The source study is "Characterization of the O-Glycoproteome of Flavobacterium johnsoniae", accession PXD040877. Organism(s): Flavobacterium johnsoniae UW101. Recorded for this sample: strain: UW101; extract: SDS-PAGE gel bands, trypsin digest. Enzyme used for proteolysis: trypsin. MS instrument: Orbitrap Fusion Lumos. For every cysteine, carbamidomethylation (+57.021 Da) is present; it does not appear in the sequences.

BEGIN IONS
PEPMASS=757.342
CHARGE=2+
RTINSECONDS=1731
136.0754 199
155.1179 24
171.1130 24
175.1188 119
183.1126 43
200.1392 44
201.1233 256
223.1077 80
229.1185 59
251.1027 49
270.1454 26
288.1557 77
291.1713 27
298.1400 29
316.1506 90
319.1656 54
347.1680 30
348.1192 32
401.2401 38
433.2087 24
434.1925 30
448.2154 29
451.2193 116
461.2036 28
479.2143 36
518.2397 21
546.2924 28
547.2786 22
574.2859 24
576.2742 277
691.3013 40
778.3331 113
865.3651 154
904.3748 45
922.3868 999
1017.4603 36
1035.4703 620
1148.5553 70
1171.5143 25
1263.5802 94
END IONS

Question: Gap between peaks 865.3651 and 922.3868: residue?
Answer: A residue mass of 57.0215, that of glycine (G), matches the observed gap of 57.0217.

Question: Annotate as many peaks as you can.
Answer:
175.1188: y1 +R
347.1680: y3 +GD
448.2154: y4 +T
576.2742: y6 +GA
691.3013: y7 +D
778.3331: y8 +S
865.3651: y9 +S
922.3868: y10 +G
1035.4703: y11 +I
518.2397: y11^2
1148.5553: y12 +L
1263.5802: y13 +N[+0.9840]
251.1027: b2 +YS
479.2143: b4 +N[+0.9840]L
904.3748: y10-18
1017.4603: y11-18
348.1192: b3-18
461.2036: b4-18
574.2859: b5-18
223.1077: a2
451.2193: a4
171.1130: int. IG
201.1233: int. N[+0.9840]L-28
229.1185: int. N[+0.9840]L
298.1400: int. SN[+0.9840]L-18
316.1506: int. SN[+0.9840]L
136.0754: immonium Y

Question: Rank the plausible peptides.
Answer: YSN[+0.9840]LIGSSDGATGDR
Reliability: 99%

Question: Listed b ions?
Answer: b2 and b4.

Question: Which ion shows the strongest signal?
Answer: Ion y10 is the peak at m/z 922.3868: the last 10 residues (GSSDGATGDR), charge 1+.

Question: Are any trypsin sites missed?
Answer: Zero.